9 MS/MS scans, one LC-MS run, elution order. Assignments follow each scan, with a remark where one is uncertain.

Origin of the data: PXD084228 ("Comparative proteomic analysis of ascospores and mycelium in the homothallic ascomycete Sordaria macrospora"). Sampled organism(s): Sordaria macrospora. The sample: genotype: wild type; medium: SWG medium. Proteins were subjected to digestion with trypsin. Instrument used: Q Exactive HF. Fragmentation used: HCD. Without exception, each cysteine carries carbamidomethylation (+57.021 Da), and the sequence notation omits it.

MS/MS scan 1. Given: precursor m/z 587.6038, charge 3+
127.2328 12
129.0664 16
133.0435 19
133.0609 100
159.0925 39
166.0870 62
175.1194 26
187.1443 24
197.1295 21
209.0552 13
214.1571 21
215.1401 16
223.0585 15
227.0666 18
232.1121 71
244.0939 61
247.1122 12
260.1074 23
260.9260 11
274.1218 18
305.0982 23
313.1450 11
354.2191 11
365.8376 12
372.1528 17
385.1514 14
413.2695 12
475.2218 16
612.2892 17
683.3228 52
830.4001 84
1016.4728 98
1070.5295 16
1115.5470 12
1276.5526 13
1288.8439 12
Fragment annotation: -
Candidates: no reliable match

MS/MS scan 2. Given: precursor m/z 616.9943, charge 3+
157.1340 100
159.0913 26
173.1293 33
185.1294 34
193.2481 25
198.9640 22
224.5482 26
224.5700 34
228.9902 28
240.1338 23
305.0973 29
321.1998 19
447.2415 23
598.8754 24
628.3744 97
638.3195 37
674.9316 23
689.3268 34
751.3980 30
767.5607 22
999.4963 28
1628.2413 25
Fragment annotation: -
Candidates: none found

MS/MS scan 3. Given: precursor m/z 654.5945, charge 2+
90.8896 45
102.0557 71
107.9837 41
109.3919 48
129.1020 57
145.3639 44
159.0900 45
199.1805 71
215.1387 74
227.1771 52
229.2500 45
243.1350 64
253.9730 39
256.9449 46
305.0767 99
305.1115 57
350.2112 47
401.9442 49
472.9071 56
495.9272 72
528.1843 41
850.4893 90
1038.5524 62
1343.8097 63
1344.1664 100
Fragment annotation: -
Candidates: none found

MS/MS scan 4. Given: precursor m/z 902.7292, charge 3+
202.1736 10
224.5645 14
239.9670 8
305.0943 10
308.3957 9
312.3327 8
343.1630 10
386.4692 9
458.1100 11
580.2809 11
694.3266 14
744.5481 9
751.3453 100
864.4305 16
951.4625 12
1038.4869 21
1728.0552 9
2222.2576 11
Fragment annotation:
b7 751.3453
b8 +L 864.4305
b9 +S 951.4625
Candidates: {"NHPSVSELSLSDSATLSDDSDDAESK": 0.60, "GGGGSFGYSYGGGSGGGFSASSLGGGFGGGSR as its M+1 isotope": 0.15}

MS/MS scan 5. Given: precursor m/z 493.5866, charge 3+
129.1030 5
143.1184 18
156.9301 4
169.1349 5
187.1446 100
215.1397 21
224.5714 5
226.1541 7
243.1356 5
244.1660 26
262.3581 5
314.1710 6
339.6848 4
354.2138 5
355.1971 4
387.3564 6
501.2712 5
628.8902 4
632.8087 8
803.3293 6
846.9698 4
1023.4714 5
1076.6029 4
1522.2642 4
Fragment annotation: -
Candidates: no peptide assigned

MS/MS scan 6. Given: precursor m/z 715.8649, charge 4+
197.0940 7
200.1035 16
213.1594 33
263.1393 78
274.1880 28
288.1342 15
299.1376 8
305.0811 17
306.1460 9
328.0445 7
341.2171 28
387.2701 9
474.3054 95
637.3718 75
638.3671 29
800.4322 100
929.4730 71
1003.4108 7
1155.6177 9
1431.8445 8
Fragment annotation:
y2 +VR 274.1880
y3 +L 387.2701
y4 +S 474.3054
y5 +Y 637.3718
y6 +Y 800.4322
y7 +E 929.4730
b2 +VL 213.1594
b3 +Q 341.2171
int QA 200.1035
Candidates: {"VLQAQADIDDSEKEYLLEYYSLVR": 0.90}

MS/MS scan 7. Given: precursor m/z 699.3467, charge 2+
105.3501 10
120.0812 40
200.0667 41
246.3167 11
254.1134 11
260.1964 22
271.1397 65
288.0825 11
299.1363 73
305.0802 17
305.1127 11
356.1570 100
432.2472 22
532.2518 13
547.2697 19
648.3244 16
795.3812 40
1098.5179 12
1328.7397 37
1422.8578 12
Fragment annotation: -
Candidates: not identified

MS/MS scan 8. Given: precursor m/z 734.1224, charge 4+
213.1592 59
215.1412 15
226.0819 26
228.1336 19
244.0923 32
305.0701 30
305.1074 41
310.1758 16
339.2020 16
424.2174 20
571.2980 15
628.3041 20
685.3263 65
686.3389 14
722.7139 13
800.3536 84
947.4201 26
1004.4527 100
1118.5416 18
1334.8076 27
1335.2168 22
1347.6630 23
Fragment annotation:
y2 +YK 310.1758
y3 +N 424.2174
y5 +GF 628.3041
y6 +G 685.3263
y7 +D 800.3536
y8 +F 947.4201
y9 +G 1004.4527
b2 +VI 213.1592
b13 1347.6630
b4-H2O 339.2020
int NE-H2O 226.0819
int IN 228.1336
int NE 244.0923
Candidates: {"VIGSVGSDEKLDFIINELGFDGGFNYK": 0.90}

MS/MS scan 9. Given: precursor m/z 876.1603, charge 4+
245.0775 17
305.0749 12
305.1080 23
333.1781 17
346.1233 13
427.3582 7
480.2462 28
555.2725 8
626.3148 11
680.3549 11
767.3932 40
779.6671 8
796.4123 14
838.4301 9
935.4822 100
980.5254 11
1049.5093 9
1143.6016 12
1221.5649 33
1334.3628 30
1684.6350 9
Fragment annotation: -
Candidates: no reliable match